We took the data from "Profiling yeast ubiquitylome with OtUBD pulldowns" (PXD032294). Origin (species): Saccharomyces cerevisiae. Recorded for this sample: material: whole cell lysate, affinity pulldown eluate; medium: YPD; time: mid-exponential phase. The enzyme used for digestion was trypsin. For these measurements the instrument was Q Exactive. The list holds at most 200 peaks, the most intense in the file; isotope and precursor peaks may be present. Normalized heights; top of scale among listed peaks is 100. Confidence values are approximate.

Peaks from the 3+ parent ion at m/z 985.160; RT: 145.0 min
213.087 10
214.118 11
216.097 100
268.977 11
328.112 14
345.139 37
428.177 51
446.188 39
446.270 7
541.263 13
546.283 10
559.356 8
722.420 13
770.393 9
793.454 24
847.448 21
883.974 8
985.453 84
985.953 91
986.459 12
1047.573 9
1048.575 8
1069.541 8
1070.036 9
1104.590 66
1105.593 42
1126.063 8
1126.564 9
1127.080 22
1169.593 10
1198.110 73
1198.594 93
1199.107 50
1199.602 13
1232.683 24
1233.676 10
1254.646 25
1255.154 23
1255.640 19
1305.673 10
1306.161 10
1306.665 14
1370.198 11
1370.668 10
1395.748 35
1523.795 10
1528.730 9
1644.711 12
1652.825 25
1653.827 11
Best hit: SQETIGSLNEEIEQYKGTVSTLEIER (confidence 99%)
Modified residues: none
Calculated mass: 2952.4564 Da
Matched intensity: 55%
Cleavages seen: 15 of 25
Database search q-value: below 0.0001
Protein: Protein BIM1 (BIM1, P40013)
Residues: 192-217
Taxon: Saccharomyces cerevisiae
Precursor neutral mass: 2952.458 Da
Order taken from the database: S1-Q2, N9-I12, T18-V19, S20-L22, E23-R26
Peak labels:
216.10 b2
328.11 b3-NH3
345.14 b3
428.18 b4-H2O
446.19 b4
541.26 b5-H2O
546.28 y4
847.45 y7
1047.57 y9
1048.58 y9 M+1
1069.54 y18^2
1070.04 y18^2 M+1
1104.59 y10
1105.59 y10 M+1
1126.06 y19^2
1126.56 y19^2 M+1
1169.59 y20^2
1198.11 y21^2
1232.68 y11
1233.68 y11 M+1
1254.65 y22^2
1255.15 y22^2 M+1
1395.75 y12
1523.80 y13
1652.83 y14
1653.83 y14 M+1